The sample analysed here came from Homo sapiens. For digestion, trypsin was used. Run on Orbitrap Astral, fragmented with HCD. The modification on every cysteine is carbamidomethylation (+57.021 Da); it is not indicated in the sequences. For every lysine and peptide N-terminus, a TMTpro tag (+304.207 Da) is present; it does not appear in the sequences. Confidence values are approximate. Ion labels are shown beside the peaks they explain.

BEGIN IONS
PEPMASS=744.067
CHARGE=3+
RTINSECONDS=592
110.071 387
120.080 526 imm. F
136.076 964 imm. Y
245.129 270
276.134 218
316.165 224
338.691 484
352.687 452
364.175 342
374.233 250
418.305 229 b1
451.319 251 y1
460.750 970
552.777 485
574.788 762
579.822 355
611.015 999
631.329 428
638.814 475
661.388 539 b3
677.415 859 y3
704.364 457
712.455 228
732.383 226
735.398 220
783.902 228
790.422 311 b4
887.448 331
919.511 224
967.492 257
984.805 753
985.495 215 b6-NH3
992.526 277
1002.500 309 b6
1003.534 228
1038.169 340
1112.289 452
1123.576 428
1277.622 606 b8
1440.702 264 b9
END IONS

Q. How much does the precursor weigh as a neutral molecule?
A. In daltons, 2229.179, from (m/z − 1.00728) × 3.

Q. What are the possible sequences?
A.
1) LENEPDFQYIPEK, probability 99%

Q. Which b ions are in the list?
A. b1, b3, b4, b6, b8 and b9.

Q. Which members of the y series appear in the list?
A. y1 and y3.